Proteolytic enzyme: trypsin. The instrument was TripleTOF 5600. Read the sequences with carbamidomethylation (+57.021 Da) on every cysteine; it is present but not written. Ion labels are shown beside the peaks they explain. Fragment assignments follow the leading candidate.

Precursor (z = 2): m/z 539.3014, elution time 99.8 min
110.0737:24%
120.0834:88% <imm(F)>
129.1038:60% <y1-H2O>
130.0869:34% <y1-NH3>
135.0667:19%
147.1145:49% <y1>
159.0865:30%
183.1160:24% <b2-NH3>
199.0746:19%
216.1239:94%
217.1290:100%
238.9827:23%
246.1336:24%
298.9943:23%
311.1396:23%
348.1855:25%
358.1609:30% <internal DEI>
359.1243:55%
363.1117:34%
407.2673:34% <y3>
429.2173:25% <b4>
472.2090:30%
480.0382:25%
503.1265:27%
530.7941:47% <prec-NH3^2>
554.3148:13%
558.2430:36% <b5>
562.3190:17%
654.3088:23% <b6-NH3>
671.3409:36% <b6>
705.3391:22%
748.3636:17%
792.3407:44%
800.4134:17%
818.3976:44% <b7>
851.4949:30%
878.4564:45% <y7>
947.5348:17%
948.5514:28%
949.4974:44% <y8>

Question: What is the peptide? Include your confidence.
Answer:
#1 KANDEIFIK (prob. 0.90)
#2 KANEEVFIK (prob. 0.10)
Another sequence also explains some of the peaks.

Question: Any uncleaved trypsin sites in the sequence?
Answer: 1 (after K1).

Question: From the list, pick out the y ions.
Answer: y1, y3, y7 and y8.

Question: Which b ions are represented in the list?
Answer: b4, b5, b6 and b7.

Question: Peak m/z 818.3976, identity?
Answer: Peak at m/z 818.3976, assigned b7: the first 7 residues (KANDEIF), charge 1+.